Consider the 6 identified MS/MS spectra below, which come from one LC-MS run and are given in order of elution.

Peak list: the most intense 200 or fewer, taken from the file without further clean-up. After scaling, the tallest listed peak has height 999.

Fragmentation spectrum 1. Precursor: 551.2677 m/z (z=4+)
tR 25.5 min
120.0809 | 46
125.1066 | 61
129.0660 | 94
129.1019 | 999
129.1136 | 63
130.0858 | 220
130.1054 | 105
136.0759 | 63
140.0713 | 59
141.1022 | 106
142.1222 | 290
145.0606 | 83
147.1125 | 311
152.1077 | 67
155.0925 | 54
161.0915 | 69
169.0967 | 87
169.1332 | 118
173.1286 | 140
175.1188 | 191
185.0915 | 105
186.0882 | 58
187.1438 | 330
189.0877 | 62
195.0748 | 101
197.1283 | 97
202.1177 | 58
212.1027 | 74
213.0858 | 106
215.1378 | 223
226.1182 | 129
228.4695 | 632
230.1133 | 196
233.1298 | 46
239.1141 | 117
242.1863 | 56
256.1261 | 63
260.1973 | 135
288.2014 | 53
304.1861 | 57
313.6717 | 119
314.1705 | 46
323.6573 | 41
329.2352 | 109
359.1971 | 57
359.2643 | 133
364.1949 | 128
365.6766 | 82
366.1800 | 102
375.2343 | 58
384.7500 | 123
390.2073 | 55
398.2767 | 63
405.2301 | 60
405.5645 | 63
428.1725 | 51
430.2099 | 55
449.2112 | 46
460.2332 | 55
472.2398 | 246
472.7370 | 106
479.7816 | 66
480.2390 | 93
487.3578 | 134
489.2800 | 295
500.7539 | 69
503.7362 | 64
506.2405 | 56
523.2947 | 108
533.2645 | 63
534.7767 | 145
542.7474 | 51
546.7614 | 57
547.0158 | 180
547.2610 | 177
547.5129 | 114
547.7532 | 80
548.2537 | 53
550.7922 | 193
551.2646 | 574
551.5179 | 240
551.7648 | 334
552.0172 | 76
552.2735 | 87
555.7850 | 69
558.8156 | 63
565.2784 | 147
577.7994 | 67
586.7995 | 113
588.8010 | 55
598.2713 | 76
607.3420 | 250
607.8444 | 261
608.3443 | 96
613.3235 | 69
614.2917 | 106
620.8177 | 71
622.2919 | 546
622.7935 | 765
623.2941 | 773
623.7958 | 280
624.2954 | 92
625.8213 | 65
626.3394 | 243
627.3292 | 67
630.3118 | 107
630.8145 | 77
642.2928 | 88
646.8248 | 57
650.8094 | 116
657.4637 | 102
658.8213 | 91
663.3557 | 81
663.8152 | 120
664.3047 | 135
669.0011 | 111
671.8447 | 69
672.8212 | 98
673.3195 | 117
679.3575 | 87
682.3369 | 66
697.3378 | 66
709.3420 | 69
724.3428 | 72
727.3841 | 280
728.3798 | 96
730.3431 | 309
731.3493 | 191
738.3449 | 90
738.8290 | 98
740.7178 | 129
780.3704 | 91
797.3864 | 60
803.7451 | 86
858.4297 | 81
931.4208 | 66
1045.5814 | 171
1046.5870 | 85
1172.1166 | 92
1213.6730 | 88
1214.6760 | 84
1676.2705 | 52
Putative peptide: RRPYGSPEGQDTMTHNSLR
ID confidence: confident
Elemental formula: C90H144N32O31S
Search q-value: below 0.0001
Species: Homo sapiens
Precursor neutral mass: 2201.042 Da
Fragment ions: 175.1188 (y1); 288.2014 (y2); 375.2343 (y3); 489.2800 (y4); 626.3394 (y5); 313.6717 (y5^2+); 727.3841 (y6); 364.1949 (y6^2+); 858.4297 (y7); 480.2390 (y8^2+); 598.2713 (y16^3+); 359.1971 (b6^2+); 472.2398 (b8^2+); 500.7539 (b9^2+); 622.2919 (b11^2+); 672.8212 (b12^2+); 738.3449 (b13^2+); 613.3235 (b5-NH3); 555.7850 (b10-H2O^2+); 663.8152 (b12-H2O^2+); 664.3047 (b12-NH3^2+); 129.1136 (a1); 546.7614 (p-H2O^4+); 547.0158 (p-NH3^4+); 551.2646 (p^4+); 136.0759 (Imm-Y); 314.1705 (y5^2+ isotope); 472.7370 (b8^2+ isotope); 551.5179 (p^4+ isotope); 551.7648 (p^4+ 2nd isotope); 552.0172 (p^4+ 3rd isotope); 622.7935 (b11^2+ isotope); 623.2941 (b11^2+ 2nd isotope); 623.7958 (b11^2+ 3rd isotope); 673.3195 (b12^2+ isotope)
Apparently also in the isolation window: LTQTSGQSTHTHKEPASGDEGIKVLK, charge 5, m/z 550.69; its peaks: 147.1125 (y1); 215.1378 (b2); 260.1973 (y2); 359.2643 (y3); 487.3578 (y4); 657.4637 (y6); 1213.6730 (y12)

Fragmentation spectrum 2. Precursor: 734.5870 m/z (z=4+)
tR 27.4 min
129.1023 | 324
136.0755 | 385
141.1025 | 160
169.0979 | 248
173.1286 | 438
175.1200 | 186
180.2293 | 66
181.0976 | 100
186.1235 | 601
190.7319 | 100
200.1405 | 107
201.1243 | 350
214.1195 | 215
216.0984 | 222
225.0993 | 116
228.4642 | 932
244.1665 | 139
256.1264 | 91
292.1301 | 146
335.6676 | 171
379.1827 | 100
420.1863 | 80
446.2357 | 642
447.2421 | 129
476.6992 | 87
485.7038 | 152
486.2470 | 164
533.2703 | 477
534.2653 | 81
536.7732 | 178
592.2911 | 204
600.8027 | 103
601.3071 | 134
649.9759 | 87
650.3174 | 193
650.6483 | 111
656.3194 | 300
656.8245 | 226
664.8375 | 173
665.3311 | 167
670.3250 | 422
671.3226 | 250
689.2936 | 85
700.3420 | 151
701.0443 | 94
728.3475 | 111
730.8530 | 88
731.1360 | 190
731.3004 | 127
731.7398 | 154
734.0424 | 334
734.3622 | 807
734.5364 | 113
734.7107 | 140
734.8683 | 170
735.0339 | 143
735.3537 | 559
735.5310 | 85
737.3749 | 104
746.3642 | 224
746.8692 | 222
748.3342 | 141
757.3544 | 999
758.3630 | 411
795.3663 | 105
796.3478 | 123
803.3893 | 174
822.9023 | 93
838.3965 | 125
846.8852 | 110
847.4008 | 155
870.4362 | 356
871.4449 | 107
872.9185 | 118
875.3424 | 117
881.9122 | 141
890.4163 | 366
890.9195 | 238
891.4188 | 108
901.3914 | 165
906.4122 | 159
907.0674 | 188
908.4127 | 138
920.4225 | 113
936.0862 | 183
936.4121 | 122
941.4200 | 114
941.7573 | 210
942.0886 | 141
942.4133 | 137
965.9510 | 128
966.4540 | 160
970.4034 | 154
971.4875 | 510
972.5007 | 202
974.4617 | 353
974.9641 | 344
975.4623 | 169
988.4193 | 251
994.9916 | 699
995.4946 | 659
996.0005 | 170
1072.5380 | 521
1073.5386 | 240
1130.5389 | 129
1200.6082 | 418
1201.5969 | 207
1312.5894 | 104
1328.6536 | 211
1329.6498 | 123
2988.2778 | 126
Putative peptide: LSQNSM[Oxidation]HSSPASSNYQQTTISHSPSSR
ID confidence: confident
Elemental formula: C118H187N39O47S
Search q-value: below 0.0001
Species: Homo sapiens
Precursor neutral mass: 2934.319 Da
Fragment ions: 175.1200 (y1); 446.2357 (y4); 533.2703 (y5); 670.3250 (y6); 335.6676 (y6^2+); 757.3544 (y7); 379.1827 (y7^2+); 870.4362 (y8); 971.4875 (y9); 486.2470 (y9^2+); 1072.5380 (y10); 536.7732 (y10^2+); 1200.6082 (y11); 600.8027 (y11^2+); 1328.6536 (y12); 664.8375 (y12^2+); 746.3642 (y13^2+); 803.3893 (y14^2+); 846.8852 (y15^2+); 890.4163 (y16^2+); 974.4617 (y18^2+); 649.9759 (y18^3+); 941.4200 (y26^3+); 201.1243 (b2); 901.3914 (b8); 988.4193 (b9); 592.2911 (y11-NH3^2+); 656.3194 (y12-NH3^2+); 838.3965 (y15-NH3^2+); 881.9122 (y16-NH3^2+); 965.9510 (y18-NH3^2+); 796.3478 (b7-H2O); 970.4034 (b9-H2O); 485.7038 (b9-H2O^2+); 173.1286 (a2); 141.1025 (int. PA-CO); 169.0979 (int. PA); 216.0984 (int. SQ); 225.0993 (int. HS); 292.1301 (int. YQ); 420.1863 (int. YQQ); 136.0755 (Imm-Y); 447.2421 (y4 isotope); 601.3071 (y11^2+ isotope); 656.8245 (y12-NH3^2+ isotope); 671.3226 (y6 isotope); 746.8692 (y13^2+ isotope); 758.3630 (y7 isotope); 871.4449 (y8 isotope); 890.9195 (y16^2+ isotope); 891.4188 (y16^2+ 2nd isotope); 941.7573 (y26^3+ isotope); 942.0886 (y26^3+ 2nd isotope); 966.4540 (y18-NH3^2+ isotope); 974.9641 (y18^2+ isotope); 975.4623 (y18^2+ 2nd isotope); 1073.5386 (y10 isotope); 1329.6498 (y12 isotope)

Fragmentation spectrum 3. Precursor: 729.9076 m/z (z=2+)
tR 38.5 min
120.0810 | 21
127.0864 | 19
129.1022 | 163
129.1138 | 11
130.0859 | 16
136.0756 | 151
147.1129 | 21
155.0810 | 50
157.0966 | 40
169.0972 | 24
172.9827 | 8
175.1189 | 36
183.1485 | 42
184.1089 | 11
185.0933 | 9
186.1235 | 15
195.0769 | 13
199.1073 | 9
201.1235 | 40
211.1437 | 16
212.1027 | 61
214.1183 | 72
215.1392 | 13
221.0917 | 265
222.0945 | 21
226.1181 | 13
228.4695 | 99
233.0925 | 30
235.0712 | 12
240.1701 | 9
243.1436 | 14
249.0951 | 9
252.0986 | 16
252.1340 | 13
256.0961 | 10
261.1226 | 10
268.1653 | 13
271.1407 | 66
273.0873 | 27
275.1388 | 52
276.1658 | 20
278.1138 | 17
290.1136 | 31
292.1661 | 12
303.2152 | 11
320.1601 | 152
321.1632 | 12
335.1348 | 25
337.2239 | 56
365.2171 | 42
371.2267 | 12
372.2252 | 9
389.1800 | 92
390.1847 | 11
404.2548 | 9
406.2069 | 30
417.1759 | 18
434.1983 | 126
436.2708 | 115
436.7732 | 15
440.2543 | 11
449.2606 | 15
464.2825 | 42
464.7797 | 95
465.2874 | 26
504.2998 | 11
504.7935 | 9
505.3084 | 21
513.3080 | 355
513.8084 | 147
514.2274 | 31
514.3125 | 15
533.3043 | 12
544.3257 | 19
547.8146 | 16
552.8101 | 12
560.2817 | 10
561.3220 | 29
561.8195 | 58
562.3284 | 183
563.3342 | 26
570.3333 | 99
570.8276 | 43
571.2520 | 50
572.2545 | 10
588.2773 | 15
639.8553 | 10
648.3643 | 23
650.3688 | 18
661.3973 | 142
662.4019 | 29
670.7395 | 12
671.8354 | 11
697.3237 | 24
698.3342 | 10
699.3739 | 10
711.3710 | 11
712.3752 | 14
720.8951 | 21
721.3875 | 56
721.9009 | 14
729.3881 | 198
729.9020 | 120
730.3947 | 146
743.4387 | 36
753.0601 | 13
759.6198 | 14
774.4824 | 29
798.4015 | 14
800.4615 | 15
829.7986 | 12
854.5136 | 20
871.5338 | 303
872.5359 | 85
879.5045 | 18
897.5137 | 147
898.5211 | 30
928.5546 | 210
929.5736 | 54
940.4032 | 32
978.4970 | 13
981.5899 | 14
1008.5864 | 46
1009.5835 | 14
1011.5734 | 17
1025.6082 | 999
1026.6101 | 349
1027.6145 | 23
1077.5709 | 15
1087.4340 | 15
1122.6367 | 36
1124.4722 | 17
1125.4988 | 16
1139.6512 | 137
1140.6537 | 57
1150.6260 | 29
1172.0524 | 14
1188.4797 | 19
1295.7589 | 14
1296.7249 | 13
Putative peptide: YGVNPGPIVGTTRK
ID confidence: confident
Elemental formula: C65H107N19O19
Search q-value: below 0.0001
Species: Homo sapiens
Precursor neutral mass: 1457.801 Da
Fragment ions: 147.1129 (y1); 303.2152 (y2); 505.3084 (y4); 562.3284 (y5); 661.3973 (y6); 774.4824 (y7); 871.5338 (y8); 436.2708 (y8^2+); 928.5546 (y9); 464.7797 (y9^2+); 1025.6082 (y10); 513.3080 (y10^2+); 1139.6512 (y11); 570.3333 (y11^2+); 221.0917 (b2); 320.1601 (b3); 434.1983 (b4); 588.2773 (b6); 129.1022 (y1-H2O); 130.0859 (y1-NH3); 854.5136 (y8-NH3); 1008.5864 (y10-NH3); 504.2998 (y10-H2O^2+); 504.7935 (y10-NH3^2+); 561.3220 (y11-H2O^2+); 561.8195 (y11-NH3^2+); 639.8553 (y13-NH3^2+); 417.1759 (b4-NH3); 514.2274 (b5-NH3); 571.2520 (b6-NH3); 292.1661 (a3); 406.2069 (a4); 560.2817 (a6); 720.8951 (p-H2O^2+); 721.3875 (p-NH3^2+); 729.9020 (p^2+); 127.0864 (int. PG-CO); 155.0810 (int. PG); 157.0966 (int. GV); 183.1485 (int. PI-CO); 184.1089 (int. NP-CO); 186.1235 (int. VN-CO); 211.1437 (int. PI); 212.1027 (int. NP); 214.1183 (int. VN); 252.1340 (int. PGP); 268.1653 (int. GPI); 271.1407 (int. GVN); 365.2171 (int. PGPI); 371.2267 (int. IVGT); 464.2825 (int. PGPIV); 129.1138 (Imm-R); 136.0756 (Imm-Y); 222.0945 (b2 isotope); 321.1632 (b3 isotope); 436.7732 (y8^2+ isotope); 465.2874 (int. PGPIV isotope); 513.8084 (y10^2+ isotope); 514.3125 (y10^2+ 2nd isotope); 563.3342 (y5 isotope); 572.2545 (b6-NH3 isotope); 662.4019 (y6 isotope); 872.5359 (y8 isotope); 1009.5835 (y10-NH3 isotope); 1026.6101 (y10 isotope); 1027.6145 (y10 2nd isotope); 1140.6537 (y11 isotope)

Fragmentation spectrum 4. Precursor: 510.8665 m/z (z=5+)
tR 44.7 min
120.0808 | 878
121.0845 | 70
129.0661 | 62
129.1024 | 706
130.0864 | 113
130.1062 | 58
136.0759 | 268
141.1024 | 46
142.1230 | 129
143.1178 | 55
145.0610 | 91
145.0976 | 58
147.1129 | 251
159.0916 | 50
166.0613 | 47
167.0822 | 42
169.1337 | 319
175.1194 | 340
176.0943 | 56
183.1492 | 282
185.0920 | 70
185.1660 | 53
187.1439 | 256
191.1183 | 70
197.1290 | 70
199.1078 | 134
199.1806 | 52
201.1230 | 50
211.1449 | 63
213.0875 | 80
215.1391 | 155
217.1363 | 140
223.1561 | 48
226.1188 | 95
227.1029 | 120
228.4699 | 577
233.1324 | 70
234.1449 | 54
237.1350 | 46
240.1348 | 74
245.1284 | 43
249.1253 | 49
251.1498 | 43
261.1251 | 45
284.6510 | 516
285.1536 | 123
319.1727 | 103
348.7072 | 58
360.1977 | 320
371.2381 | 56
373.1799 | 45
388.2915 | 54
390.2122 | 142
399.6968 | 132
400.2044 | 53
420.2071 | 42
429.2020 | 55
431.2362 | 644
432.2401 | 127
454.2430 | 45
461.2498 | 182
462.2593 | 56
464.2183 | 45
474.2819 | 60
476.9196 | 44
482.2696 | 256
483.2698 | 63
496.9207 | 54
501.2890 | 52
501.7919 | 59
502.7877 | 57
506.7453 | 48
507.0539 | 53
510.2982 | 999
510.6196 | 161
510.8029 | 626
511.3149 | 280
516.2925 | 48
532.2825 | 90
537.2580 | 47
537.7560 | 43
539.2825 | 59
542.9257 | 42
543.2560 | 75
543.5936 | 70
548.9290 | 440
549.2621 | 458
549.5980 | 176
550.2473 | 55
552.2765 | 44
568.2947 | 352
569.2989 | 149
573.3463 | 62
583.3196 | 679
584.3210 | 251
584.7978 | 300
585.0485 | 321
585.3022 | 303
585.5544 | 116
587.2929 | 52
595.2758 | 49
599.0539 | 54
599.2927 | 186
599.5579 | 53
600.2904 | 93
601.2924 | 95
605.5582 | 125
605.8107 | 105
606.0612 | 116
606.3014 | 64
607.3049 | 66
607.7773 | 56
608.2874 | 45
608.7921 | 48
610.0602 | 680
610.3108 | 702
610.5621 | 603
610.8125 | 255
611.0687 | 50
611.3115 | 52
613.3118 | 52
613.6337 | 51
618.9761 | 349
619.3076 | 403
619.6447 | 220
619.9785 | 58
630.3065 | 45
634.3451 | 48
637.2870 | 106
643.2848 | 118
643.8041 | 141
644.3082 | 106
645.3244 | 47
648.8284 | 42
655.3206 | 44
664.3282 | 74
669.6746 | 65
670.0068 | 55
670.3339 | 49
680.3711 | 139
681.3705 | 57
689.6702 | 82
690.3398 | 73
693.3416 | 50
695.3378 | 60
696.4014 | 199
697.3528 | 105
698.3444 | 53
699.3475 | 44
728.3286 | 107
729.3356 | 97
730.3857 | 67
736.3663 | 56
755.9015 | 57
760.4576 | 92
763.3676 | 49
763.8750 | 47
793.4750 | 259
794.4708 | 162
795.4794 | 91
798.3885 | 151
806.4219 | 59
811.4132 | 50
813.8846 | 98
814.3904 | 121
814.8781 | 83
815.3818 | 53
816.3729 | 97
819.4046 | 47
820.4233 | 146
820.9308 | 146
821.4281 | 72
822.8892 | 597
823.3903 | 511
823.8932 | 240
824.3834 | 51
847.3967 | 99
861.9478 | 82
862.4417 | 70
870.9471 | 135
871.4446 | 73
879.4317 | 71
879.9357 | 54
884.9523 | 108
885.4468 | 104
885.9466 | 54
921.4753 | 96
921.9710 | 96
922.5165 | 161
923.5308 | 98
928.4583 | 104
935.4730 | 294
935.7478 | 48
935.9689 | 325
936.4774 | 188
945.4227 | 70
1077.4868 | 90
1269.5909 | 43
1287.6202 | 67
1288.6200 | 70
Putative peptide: ITLRPDPLPERSTFETEHAGQR
ID confidence: probable
Elemental formula: C110H176N34O36
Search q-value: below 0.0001
Species: Homo sapiens
Precursor neutral mass: 2549.296 Da
Fragment ions: 175.1194 (y1); 360.1977 (y3); 431.2362 (y4); 568.2947 (y5); 284.6510 (y5^2+); 798.3885 (y7); 399.6968 (y7^2+); 464.2183 (y8^2+); 822.8892 (y14^2+); 548.9290 (y14^3+); 879.4317 (y15^2+); 618.9761 (y16^3+); 689.6702 (y18^3+); 215.1391 (b2); 696.4014 (b6); 348.7072 (b6^2+); 813.8846 (y14-H2O^2+); 197.1290 (b2-H2O); 187.1439 (a2); 371.2381 (int. TLR); 373.1799 (int. ERS); 482.2696 (int. LRPD); 680.3711 (int. PLPERS); 120.0808 (Imm-F); 121.0845 (Imm-F isotope); 285.1536 (y5^2+ isotope); 432.2401 (y4 isotope); 483.2698 (int. LRPD isotope); 549.2621 (y14^3+ isotope); 549.5980 (y14^3+ 2nd isotope); 569.2989 (y5 isotope); 619.3076 (y16^3+ isotope); 619.6447 (y16^3+ 2nd isotope); 619.9785 (y16^3+ 3rd isotope); 681.3705 (int. PLPERS isotope); 814.3904 (y14-H2O^2+ isotope); 823.3903 (y14^2+ isotope); 823.8932 (y14^2+ 2nd isotope); 879.9357 (y15^2+ isotope)

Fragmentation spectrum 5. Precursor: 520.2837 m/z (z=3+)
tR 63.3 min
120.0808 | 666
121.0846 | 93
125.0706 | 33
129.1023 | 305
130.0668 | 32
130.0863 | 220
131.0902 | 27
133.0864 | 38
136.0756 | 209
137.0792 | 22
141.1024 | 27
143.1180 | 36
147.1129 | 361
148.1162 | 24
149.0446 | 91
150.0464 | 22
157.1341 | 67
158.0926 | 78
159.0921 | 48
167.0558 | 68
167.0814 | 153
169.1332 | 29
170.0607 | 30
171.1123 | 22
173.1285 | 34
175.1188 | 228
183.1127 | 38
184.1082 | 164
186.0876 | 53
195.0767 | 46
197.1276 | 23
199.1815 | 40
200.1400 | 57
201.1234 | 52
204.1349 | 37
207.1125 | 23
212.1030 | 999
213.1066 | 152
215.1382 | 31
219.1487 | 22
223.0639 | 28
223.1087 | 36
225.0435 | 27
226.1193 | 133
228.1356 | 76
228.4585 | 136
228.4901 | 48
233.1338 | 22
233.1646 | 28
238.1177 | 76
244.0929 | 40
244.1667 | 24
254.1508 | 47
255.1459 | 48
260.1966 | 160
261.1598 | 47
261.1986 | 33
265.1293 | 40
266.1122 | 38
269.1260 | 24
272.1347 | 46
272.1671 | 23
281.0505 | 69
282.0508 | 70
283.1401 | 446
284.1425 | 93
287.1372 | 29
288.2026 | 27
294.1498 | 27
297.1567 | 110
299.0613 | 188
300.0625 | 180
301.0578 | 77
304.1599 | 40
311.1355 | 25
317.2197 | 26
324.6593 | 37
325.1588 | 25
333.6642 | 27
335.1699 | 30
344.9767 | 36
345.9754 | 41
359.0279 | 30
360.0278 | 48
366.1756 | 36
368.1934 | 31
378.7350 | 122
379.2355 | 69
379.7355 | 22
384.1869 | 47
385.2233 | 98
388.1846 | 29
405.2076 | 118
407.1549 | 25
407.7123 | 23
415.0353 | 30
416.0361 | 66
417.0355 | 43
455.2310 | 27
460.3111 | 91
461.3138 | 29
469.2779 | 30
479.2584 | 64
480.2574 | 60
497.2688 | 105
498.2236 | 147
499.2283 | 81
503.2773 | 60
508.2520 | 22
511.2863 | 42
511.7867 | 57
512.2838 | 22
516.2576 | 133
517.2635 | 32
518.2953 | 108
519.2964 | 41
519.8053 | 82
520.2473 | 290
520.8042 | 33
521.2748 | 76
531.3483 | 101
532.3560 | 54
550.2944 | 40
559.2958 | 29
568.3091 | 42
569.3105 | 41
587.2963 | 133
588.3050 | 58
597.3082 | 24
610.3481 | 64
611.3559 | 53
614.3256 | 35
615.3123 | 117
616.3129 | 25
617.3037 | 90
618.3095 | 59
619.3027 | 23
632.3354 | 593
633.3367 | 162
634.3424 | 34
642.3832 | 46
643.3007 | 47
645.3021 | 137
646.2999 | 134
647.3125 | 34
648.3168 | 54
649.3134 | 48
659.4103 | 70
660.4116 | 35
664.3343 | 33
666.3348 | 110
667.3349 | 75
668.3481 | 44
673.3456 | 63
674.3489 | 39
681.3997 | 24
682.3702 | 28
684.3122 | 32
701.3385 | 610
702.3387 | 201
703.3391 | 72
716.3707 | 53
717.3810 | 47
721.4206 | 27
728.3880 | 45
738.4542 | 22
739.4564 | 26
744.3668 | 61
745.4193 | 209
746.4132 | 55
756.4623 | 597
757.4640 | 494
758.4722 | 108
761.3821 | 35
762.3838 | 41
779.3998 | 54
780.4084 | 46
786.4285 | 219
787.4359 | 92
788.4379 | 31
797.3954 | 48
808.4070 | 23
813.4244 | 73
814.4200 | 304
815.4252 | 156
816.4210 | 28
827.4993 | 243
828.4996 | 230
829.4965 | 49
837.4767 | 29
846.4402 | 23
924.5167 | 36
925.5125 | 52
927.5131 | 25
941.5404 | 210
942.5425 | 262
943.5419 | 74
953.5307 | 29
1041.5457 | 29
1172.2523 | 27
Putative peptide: RVEMANLLNLTER
ID confidence: confident
Elemental formula: C65H115N21O21S
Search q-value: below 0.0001
Precursor neutral mass: 1557.829 Da
Fragment ions: 175.1188 (y1); 304.1599 (y2); 405.2076 (y3); 518.2953 (y4); 632.3354 (y5); 745.4193 (y6); 385.2233 (b3); 516.2576 (b4); 587.2963 (b5); 294.1498 (b5^2+); 701.3385 (b6); 814.4200 (b7); 407.7123 (b7^2+); 927.5131 (b8); 1041.5457 (b9); 158.0926 (y1-NH3); 287.1372 (y2-NH3); 388.1846 (y3-NH3); 614.3256 (y5-H2O); 615.3123 (y5-NH3); 728.3880 (y6-NH3); 120.0808 (b2-NH3^2+); 368.1934 (b3-NH3); 184.1082 (b3-H2O^2+); 684.3122 (b6-NH3); 797.3954 (b7-NH3); 673.3456 (a6); 786.4285 (a7); 517.2635 (b4 isotope); 519.2964 (y4 isotope); 588.3050 (b5 isotope); 616.3129 (y5-NH3 isotope); 633.3367 (y5 isotope); 634.3424 (y5 2nd isotope); 674.3489 (a6 isotope); 702.3387 (b6 isotope); 703.3391 (b6 2nd isotope); 787.4359 (a7 isotope); 788.4379 (a7 2nd isotope); 815.4252 (b7 isotope)

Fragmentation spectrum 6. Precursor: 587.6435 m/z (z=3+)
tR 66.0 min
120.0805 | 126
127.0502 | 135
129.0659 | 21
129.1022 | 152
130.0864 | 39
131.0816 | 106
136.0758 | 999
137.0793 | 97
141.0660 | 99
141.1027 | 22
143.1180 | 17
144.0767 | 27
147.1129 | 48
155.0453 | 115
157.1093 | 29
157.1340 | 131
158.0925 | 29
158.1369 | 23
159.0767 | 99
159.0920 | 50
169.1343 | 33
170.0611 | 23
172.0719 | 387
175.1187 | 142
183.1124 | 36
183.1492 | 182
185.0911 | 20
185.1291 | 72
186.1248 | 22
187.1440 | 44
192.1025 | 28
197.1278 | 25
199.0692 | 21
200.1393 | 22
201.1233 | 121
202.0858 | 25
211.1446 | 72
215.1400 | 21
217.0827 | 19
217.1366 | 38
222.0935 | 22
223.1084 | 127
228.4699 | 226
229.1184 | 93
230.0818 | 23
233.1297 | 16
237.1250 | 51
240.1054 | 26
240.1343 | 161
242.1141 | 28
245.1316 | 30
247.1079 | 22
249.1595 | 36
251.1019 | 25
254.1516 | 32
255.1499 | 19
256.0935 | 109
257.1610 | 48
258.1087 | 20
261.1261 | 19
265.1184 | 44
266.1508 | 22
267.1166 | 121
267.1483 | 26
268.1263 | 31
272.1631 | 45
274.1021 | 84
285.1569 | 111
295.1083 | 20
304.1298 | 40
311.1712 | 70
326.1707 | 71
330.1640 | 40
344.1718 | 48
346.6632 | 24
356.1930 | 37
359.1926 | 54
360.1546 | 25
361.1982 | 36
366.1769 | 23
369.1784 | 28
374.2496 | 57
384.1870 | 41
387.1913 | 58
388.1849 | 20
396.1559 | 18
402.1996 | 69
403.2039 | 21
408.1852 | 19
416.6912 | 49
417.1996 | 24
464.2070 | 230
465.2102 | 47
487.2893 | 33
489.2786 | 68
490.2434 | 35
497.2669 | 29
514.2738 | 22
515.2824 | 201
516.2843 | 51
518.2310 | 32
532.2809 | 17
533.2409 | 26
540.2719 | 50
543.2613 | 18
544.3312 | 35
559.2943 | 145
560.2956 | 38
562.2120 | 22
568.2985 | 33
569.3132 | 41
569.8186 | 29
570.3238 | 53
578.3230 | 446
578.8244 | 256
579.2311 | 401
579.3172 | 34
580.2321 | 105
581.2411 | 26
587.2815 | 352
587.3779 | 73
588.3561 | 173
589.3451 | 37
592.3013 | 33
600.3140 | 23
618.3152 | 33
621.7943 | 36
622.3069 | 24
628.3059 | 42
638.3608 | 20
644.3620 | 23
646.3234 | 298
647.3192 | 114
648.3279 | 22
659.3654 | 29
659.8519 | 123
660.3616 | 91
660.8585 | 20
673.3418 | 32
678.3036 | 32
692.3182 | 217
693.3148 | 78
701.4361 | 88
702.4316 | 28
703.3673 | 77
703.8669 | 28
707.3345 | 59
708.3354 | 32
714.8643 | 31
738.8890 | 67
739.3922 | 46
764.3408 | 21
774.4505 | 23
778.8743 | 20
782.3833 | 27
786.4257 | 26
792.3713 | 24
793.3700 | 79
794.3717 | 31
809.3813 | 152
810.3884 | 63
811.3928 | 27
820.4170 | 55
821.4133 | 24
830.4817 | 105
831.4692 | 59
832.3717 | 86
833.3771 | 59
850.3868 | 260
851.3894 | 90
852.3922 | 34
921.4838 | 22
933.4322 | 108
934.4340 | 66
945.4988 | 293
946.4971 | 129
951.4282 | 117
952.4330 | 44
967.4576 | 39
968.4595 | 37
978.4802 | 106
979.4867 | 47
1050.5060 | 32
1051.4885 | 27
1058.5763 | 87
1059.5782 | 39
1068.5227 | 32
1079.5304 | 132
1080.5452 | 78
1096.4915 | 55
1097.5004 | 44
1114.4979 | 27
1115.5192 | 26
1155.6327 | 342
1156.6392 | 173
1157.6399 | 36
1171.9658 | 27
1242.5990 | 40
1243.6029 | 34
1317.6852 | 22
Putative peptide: GNLASYPIDELVDRAK
ID confidence: confident
Elemental formula: C77H125N21O26
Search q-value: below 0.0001
Species: Homo sapiens
Precursor neutral mass: 1759.909 Da
Fragment ions: 147.1129 (y1); 374.2496 (y3); 489.2786 (y4); 701.4361 (y6); 830.4817 (y7); 945.4988 (y8); 1058.5763 (y9); 1155.6327 (y10); 578.3230 (y10^2+); 659.8519 (y11^2+); 703.3673 (y12^2+); 738.8890 (y13^2+); 172.0719 (b2); 285.1569 (b3); 356.1930 (b4); 129.1022 (y1-H2O); 130.0864 (y1-NH3); 200.1393 (y2-H2O); 201.1233 (y2-NH3); 569.3132 (y10-H2O^2+); 786.4257 (y14-H2O^2+); 155.0453 (b2-NH3); 267.1483 (b3-H2O); 268.1263 (b3-NH3); 144.0767 (a2); 257.1610 (a3); 254.1516 (int. LAS-H2O); 272.1631 (int. LAS); 326.1707 (int. PID); 568.2985 (int. PIDEL); 136.0758 (Imm-Y); 137.0793 (Imm-Y isotope); 569.8186 (y10-H2O^2+ isotope); 578.8244 (y10^2+ isotope); 703.8669 (y12^2+ isotope); 739.3922 (y13^2+ isotope); 946.4971 (y8 isotope); 1059.5782 (y9 isotope); 1156.6392 (y10 isotope); 1157.6399 (y10 2nd isotope)
Apparently also in the isolation window: KGTDIMYTGTLDCWR, charge 3, m/z 587.28; its peaks: 175.1187 (y1); 186.1248 (b2); 361.1982 (y2); 402.1996 (b4); 464.2070 (y3); 515.2824 (b5); 579.2311 (y4); 646.3234 (b6); 692.3182 (y5); 793.3700 (y6); 809.3813 (b7); 850.3868 (y7); 967.4576 (b9); 1114.4979 (y9)

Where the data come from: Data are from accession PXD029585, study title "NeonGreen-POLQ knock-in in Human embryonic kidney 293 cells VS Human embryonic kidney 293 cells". The sample was obtained from Homo sapiens. Sample details: strain: HEK-293T; material: nuclear extract; extract: mNeonGreen-Trap immunoprecipitation. Protease: trypsin. MS instrument: Orbitrap Exploris 480 | fragmentation: HCD.